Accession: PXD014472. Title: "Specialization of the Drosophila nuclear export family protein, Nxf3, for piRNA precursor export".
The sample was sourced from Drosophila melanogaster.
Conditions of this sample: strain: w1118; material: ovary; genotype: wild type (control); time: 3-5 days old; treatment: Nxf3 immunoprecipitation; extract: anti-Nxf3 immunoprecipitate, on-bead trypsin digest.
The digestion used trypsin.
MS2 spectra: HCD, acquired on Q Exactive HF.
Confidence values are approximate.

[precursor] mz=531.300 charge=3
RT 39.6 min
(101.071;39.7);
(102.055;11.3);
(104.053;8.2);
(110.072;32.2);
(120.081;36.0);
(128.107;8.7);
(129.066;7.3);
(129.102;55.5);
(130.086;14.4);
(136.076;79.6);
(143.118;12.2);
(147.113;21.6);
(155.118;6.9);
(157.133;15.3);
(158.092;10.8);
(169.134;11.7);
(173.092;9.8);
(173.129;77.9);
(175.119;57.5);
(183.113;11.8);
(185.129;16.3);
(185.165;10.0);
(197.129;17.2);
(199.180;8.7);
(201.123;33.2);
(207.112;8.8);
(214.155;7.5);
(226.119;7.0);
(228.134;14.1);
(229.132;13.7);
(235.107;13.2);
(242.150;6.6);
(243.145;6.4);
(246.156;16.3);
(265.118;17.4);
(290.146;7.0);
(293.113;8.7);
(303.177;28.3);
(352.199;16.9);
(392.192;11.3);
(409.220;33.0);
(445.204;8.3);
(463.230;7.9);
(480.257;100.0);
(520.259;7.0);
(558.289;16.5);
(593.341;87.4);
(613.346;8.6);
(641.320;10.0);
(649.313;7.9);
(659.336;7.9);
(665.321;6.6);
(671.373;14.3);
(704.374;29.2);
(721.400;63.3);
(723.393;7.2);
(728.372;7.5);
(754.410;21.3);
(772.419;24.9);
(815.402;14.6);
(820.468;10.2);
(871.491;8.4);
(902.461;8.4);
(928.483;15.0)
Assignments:
175.119	y1
246.156	y2
409.220	y3
480.257	y4
593.341	y5
721.400	y6
820.468	y7
201.123	b2
558.289	b5
671.373	b6
772.419	b7
871.491	b8
158.092	y1-NH3
229.132	y2-NH3
392.192	y3-NH3
463.230	y4-NH3
704.374	y6-NH3
183.113	b2-H2O
754.410	b7-H2O
173.129	a2
157.133	internal IA-CO
185.129	internal IA
207.112	internal AY-CO
214.155	internal QI-CO
228.134	internal VQ
235.107	internal AY
242.150	internal QI
243.145	internal NK
445.204	internal SNKD
101.071	imm. Q
136.076	imm. Y
Proposed peptide: LSNKDITVQIAYAR [firm, 99%]
Elemental formula: C70H118N20O22
Monoisotopic mass: 1590.8730 Da
Share of listed intensity explained: 65%
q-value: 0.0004
Measured neutral mass: 1590.878 Da